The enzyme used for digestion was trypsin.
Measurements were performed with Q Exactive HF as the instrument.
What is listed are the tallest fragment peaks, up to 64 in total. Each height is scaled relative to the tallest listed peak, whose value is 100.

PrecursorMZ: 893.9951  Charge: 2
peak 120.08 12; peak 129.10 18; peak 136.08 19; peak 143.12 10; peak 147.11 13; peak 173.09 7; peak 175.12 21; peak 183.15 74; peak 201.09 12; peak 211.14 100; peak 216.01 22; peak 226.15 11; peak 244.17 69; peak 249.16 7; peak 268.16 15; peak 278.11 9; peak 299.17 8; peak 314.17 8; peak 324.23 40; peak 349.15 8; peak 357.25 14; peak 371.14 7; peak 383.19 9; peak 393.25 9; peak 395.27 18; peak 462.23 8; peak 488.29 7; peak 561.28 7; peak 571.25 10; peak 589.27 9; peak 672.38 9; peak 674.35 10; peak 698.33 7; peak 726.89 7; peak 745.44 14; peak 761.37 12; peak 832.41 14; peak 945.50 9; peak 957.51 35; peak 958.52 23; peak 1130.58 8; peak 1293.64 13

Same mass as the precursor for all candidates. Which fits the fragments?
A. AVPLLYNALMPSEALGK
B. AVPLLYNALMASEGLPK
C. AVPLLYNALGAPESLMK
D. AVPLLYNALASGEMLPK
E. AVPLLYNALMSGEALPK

The answer is D, AVPLLYNALASGEMLPK.

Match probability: 0.99
Peak annotations: {"129.10": "y1-H2O", "136.08": "Y immonium", "143.12": "a2", "147.11": "y1", "226.15": "y2-H2O", "244.17": "y2", "268.16": "b3", "299.17": "NAL internal", "324.23": "PLL internal", "357.25": "y3", "462.23": "LYNA internal", "488.29": "y4", "674.35": "y6", "832.41": "y8", "945.50": "y9", "1130.58": "y11", "1293.64": "y12"}